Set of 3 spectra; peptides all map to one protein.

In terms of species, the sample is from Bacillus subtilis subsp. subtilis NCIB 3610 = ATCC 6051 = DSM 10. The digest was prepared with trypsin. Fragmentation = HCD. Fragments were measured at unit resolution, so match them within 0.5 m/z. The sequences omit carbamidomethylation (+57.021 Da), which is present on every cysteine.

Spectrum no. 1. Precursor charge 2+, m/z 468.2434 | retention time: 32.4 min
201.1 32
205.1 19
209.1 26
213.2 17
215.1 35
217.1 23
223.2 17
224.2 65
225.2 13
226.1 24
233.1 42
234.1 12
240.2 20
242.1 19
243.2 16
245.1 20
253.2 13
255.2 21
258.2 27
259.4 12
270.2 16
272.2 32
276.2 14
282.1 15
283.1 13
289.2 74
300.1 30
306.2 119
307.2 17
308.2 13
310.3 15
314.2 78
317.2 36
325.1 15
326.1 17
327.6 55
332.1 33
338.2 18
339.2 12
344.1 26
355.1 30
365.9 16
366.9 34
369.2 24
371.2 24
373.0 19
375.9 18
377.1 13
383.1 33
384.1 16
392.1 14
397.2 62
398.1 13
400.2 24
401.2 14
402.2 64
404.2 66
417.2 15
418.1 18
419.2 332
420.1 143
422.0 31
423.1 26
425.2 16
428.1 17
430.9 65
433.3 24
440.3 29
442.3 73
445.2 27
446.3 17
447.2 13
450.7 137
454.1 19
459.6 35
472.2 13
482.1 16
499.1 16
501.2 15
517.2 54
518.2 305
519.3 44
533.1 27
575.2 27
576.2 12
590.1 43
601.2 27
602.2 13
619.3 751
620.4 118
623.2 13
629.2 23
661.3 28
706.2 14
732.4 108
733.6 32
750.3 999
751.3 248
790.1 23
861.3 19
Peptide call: GQMTVLMR
Certainty: 0.99
Peak identities: 300.1 [b3-17], 306.2 [y2], 317.2 [b3], 400.2 [b4-18], 402.2 [y3-17], 419.2 [y3], 517.2 [b5], 518.2 [y4], 519.3 [y4 13C], 601.2 [y5-18], 619.3 [y5], 620.4 [y5 13C], 732.4 [y6-18], 733.6 [y6-18 13C], 750.3 [y6], 751.3 [y6 13C]

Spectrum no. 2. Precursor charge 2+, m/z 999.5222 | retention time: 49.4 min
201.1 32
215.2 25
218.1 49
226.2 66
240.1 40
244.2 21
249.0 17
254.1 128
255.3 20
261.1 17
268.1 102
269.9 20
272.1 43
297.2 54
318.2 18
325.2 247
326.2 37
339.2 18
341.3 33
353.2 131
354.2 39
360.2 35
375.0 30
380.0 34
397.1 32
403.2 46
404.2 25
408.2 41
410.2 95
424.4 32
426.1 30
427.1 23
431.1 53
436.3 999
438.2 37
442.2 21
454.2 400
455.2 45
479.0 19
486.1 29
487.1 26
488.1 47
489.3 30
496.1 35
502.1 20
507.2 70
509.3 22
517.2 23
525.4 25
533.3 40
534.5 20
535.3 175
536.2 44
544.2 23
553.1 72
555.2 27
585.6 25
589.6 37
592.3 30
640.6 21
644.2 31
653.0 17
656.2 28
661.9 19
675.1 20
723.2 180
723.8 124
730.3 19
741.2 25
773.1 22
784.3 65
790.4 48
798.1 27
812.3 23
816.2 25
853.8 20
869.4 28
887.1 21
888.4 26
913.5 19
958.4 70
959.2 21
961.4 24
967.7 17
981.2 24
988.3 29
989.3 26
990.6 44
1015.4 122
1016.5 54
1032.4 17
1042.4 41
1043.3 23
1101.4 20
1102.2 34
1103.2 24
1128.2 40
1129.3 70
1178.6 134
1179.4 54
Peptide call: (pyro)-QAGLTVPGIYGPAKEEWAK
Certainty: 0.99
Peak identities: 218.1 [y2], 240.1 [b3], 325.2 [a4], 353.2 [b4], 354.2 [b4 13C], 404.2 [y3], 426.1 [a5], 436.3 [b5-18], 454.2 [b5], 455.2 [b5 13C], 533.3 [y4], 535.3 [b6-18], 644.2 [y5-18], 723.2 [y13^2], 790.4 [y6], 958.4 [y8], 959.2 [y8 13C], 1015.4 [y9], 1016.5 [y9 13C], 1178.6 [y10], 1179.4 [y10 13C]

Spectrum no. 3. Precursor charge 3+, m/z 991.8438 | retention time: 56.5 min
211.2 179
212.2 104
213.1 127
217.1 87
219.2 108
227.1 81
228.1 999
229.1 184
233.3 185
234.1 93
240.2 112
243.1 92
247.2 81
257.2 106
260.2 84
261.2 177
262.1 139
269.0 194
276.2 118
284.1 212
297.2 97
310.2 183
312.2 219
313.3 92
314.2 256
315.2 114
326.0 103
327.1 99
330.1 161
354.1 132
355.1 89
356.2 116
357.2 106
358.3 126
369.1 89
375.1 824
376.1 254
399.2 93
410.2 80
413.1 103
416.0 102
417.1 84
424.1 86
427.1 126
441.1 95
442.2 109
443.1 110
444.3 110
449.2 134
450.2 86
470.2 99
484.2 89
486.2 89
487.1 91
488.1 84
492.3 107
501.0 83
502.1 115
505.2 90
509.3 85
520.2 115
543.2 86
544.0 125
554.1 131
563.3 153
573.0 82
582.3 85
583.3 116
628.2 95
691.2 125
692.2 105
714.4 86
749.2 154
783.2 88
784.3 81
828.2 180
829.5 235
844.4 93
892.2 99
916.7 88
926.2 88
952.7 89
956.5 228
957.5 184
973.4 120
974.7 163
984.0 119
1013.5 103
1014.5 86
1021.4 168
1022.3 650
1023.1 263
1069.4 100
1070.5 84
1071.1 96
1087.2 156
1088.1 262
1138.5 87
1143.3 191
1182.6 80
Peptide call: INFIGQQMPNGSLLMFLIQHQNHHR
Certainty: 0.99
Peak identities: 228.1 [b2], 312.2 [y2], 375.1 [b3], 376.1 [b3 13C], 449.2 [y3], 563.3 [y4], 691.2 [y5], 828.2 [y6], 956.5 [y7], 1021.4 [y17^2], 1069.4 [y8], 1070.5 [y8 13C], 1087.2 [y18^2], 1182.6 [y9]

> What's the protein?
Uncharacterized protein YrdA (yrdA, O07079).

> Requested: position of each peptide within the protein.
INFIGQQMPNGSLLMFLIQHQNHHR (108-132), GQMTVLMR (133-140), QAGLTVPGIYGPAKEEWAK (141-159).

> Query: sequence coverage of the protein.
In residues: 52 of 167, or 31%.